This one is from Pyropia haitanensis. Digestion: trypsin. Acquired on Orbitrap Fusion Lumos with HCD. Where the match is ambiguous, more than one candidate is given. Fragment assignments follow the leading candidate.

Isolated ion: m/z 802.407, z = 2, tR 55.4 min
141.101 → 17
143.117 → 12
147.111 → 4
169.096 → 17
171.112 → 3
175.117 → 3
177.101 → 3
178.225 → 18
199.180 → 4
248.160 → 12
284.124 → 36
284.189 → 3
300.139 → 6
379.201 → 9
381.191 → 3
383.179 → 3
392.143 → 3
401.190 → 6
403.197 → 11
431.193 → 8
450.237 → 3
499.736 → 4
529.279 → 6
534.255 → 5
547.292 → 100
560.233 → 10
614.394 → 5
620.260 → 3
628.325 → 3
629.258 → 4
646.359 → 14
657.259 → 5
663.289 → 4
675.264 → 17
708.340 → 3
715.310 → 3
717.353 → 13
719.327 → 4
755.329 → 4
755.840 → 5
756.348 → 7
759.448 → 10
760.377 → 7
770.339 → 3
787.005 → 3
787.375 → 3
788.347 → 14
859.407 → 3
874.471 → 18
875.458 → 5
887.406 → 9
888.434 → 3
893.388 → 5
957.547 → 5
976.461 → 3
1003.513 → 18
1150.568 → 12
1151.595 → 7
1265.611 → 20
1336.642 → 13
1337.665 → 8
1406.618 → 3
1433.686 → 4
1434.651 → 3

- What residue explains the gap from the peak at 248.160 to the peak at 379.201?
  Gap of 131.041 observed, consistent with residue mass 131.040 for methionine (M).

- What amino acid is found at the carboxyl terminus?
  Lysine, i.e. K.

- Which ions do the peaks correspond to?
  - 141.101: internal PA-CO
- 143.117: a(2)
- 147.111: y(1)
- 169.096: internal PA
- 171.112: b(2)
- 248.160: y(2)
- 284.124: internal PAD
- 300.139: internal PAM
- 379.201: y(3)
- 392.143: internal DFE
- 431.193: internal PADF
- 450.237: y(4)
- 529.279: y(5)-H2O
- 547.292: y(5)
- 560.233: internal PADFE
- 646.359: y(6)
- 675.264: internal PADFED
- 708.340: y(13)-H2O(2+)
- 717.353: y(13)(2+)
- 759.448: y(7)
- 874.471: y(8)
- 1003.513: y(9)
- 1150.568: y(10)
- 1265.611: y(11)
- 1336.642: y(12)
- 1433.686: y(13)

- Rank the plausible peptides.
  GIPADFEDLVPAMTK
Estimated confidence: 99%
Next best: nothing close

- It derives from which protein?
  Ferredoxin--nitrite reductase, chloroplastic (NiR, A0AAT9H848, Pyropia yezoensis), residues 572 to 586.

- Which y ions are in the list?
  y1, y2, y3, y4, y5, y6, y7, y8, y9, y10, y11, y12 and y13.